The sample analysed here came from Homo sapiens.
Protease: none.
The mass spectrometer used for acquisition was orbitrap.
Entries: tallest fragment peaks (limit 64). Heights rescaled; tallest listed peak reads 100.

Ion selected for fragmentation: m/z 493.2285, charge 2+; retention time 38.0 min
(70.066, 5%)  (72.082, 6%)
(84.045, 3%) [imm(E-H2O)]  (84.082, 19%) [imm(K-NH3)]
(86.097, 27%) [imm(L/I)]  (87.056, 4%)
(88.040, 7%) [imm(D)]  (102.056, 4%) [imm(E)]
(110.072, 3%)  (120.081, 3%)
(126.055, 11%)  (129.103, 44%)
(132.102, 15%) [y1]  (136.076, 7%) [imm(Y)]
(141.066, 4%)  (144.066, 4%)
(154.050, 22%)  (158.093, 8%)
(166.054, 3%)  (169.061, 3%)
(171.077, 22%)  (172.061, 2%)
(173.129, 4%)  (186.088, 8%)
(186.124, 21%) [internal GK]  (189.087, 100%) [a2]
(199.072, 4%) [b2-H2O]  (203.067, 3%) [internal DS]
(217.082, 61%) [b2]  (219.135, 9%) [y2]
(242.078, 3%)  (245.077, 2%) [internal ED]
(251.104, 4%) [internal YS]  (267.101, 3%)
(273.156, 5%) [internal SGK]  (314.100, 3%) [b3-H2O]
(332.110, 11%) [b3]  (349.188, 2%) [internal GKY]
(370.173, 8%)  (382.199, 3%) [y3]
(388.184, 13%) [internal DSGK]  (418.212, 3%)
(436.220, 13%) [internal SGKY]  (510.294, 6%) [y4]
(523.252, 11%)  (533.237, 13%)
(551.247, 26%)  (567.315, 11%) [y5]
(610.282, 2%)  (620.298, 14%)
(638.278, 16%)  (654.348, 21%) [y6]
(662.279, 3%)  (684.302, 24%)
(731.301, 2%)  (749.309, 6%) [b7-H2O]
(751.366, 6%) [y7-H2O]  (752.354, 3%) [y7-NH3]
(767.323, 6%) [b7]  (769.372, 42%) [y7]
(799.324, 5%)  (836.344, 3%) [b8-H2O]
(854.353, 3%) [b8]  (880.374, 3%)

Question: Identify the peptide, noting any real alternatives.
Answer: SEDSGKYSI
Certainty: 0.99
Also possible: none found

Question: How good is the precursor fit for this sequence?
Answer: m/z (calc) = 493.2273; error = +2.5 ppm.

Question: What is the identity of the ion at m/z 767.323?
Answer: m/z 767.323 is due to b7, that is, the first 7 residues (SEDSGKY), charge 1+.

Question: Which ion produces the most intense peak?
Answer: The signal at m/z 189.087 is annotated a2: the first 2 residues (SE), charge 1+, minus CO.

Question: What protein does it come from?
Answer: Myomesin-2 (MYOM2, P54296), residues 1410 to 1418.